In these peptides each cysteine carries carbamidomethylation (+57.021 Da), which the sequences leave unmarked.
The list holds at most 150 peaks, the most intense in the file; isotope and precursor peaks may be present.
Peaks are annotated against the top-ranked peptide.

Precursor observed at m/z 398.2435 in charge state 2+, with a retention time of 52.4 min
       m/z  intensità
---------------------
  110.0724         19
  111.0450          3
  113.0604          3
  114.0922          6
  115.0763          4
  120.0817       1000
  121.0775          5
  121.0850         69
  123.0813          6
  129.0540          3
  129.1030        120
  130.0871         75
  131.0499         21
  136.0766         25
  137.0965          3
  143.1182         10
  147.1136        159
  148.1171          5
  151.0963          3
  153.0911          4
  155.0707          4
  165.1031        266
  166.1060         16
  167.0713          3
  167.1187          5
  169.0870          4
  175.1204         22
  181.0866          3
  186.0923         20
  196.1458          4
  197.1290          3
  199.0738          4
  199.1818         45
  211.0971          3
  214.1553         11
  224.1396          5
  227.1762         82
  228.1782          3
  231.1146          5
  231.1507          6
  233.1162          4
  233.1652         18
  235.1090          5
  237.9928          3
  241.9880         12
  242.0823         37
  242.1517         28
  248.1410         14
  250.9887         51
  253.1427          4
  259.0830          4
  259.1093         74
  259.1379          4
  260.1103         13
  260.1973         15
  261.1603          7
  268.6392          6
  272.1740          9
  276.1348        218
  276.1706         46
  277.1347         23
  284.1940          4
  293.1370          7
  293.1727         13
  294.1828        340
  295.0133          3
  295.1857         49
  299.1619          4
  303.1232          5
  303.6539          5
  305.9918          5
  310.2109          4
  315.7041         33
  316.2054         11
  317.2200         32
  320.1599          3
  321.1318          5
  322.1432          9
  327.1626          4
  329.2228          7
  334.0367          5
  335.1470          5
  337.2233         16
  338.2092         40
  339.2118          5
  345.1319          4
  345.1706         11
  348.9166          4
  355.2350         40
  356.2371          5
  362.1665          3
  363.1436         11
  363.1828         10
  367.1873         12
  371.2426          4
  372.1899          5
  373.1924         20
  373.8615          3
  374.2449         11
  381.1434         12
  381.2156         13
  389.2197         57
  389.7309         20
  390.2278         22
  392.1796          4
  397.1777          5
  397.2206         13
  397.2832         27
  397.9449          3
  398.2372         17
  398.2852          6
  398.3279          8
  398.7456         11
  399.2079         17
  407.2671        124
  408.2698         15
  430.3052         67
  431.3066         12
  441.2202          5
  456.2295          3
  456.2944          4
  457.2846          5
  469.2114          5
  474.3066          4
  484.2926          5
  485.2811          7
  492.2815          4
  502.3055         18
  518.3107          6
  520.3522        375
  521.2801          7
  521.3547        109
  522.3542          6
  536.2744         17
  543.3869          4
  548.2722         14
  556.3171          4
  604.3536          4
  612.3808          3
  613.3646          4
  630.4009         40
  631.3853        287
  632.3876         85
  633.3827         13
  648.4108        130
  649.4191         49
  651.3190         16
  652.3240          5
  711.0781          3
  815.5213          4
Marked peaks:
120.0817: imm(F)
520.3522: y4
294.1828: y2
631.3853: y5-17
276.1348: b2
147.1136: y1
648.4108: y5
407.2671: y3
129.1030: y1-18
521.3547: y4 isotope
632.3876: y5-17 isotope
227.1762: int LL
130.0871: y1-17
259.1093: b2-17
121.0850: imm(F) isotope
389.2197: b3
295.1857: y2 isotope
649.4191: y5 isotope
276.1706: y2-18
199.1818: int LL-28
355.2350: int QLL
242.1517: int QL
389.7309: parent-17^2
502.3055: b4
233.1652: int LF-28
408.2698: y3 isotope
248.1410: a2
260.1103: b2-17 isotope
214.1553: int QL-28
374.2449: int LLF
261.1603: int LF
485.2811: b4-17
522.3542: y4 2nd isotope
356.2371: int QLL isotope
372.1899: b3-17
484.2926: b4-18
148.1171: y1 isotope
474.3066: a4
228.1782: int LL isotope
Shortlist:
  FQLLFK, 0.99
Mods: none; Calculated mass: 794.4691 Da; Error: +4.3 ppm; Matched intensity: 73%; Protein match: Ubiquitin-conjugating enzyme E2 W (UBE2W, Q96B02); Precursor neutral mass: 794.472 Da

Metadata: The sample comes from Homo sapiens. For digestion, trypsin was used. Dissociation method: HCD.